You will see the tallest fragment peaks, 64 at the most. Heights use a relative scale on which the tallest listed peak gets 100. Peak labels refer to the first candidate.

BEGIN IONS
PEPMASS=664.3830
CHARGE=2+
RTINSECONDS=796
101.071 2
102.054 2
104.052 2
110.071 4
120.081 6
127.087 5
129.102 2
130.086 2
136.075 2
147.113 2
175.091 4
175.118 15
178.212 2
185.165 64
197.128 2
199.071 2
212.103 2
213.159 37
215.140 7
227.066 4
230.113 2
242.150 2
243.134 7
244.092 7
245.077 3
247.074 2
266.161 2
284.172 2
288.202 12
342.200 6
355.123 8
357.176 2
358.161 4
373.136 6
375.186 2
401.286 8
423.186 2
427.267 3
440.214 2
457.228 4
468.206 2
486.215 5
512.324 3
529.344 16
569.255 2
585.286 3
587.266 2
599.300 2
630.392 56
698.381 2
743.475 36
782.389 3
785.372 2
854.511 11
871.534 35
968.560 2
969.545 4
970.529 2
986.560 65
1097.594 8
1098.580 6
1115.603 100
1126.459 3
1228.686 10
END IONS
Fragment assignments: y1 175.118; y2 288.202; y3 401.286; y4 529.344; y5 630.392; y6 743.475; y7 871.534; y8 986.560; y9 1115.603; y10 1228.686; b2 213.159; b3 342.200; b4 457.228; b5 585.286; y7-NH3 854.511; y7-H2O^2+ 427.267; y9-H2O 1097.594; y9-NH3 1098.580; b7-NH3 782.389; a2 185.165; internal LT-H2O 197.128; internal TQ-H2O 212.103; internal LT 215.140; internal ED-H2O 227.066; internal TQ 230.113; internal QL 242.150; internal LE 243.134; internal DQ 244.092; internal ED 245.077; internal EDQ-H2O 355.123; internal DQL 357.176; internal LED 358.161; internal EDQ 373.136; internal LEDQ 486.215; imm Q 101.071; imm E 102.054
Best candidate: VLEDQLTQILR
Certainty: 99%
Molecular formula: C58H102N16O19
Theoretical neutral mass: 1326.7507 Da
Intensity explained: 89%
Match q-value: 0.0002

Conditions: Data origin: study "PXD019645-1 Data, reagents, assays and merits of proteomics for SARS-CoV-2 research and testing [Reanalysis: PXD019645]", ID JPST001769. Digestion protease: trypsin. Recorded on Orbitrap Fusion Lumos.